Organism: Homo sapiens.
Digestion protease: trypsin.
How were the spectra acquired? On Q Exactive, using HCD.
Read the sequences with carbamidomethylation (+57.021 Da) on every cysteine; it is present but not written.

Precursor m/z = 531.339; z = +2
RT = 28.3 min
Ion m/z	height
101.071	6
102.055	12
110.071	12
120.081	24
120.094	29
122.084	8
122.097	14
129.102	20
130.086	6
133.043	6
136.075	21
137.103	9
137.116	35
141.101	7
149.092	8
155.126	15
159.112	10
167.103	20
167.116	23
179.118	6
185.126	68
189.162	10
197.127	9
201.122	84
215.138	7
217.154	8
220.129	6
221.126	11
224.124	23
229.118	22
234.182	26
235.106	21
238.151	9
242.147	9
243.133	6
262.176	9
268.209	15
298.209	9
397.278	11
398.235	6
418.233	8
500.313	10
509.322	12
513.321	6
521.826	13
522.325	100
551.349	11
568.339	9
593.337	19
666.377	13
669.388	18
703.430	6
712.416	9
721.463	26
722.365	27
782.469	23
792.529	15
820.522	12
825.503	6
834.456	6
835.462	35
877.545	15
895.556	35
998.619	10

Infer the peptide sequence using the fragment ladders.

The 2+ precursor at m/z 531.339 corresponds to a neutral mass of 1060.663 Da.

Beginning at water plus a proton (19.018), read the y ions from the C-terminus:
y1 185.126: +166.108 = R(+10.01)
y2 242.147: +57.021 = G
y? 398.235: +156.088 = a mass that would fit R, or G + V
y? 568.339: +170.104 = a mass that would fit A + V, or G + L/I
y? 669.388: +101.049 = T
y? 782.469: +113.081 = L/I
y? 895.556: +113.087 = L/I
The gap from the last y ion to the whole peptide (MH+) is 166.11, which corresponds to R(+10.01)

b-ion series, N-terminus onward, starting at 1.007 (a proton):
b? 551.349: +550.342 = an unassigned stretch
b? 721.463: +170.114 = a mass that would fit A + V, or G + L/I
b? 820.522: +99.059 = V
b? 877.545: +57.023 = G
Going from the last b ion to the whole peptide (MH+ minus water): 166.12 = R(+10.01)

Given the precursor mass, the b ion at 551.349 and the y ion at 568.339 break bonds that are 57.01 apart: G
Given the precursor mass, the b ion at 551.349 and the y ion at 398.235 break bonds that are 113.09 apart: L/I
Given the precursor mass, the b ion at 721.463 and the y ion at 398.235 break bonds that are 57.02 apart: G

Spectrum assigned to R(+10.01)LITGLGVGR(+10.01) (calc. 1060.662 Da). Caveat: nothing in these steps tells L from I.

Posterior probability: 99%
Fragment annotation: 167.116 (y1-H2O), 185.126 (y1), 242.147 (y2), 398.235 (y4), 522.325 (precursor-H2O^2), 551.349 (b5), 568.339 (y6), 669.388 (y7), 721.463 (b7), 782.469 (y8), 792.529 (a8), 820.522 (b8), 877.545 (b9), 895.556 (y9)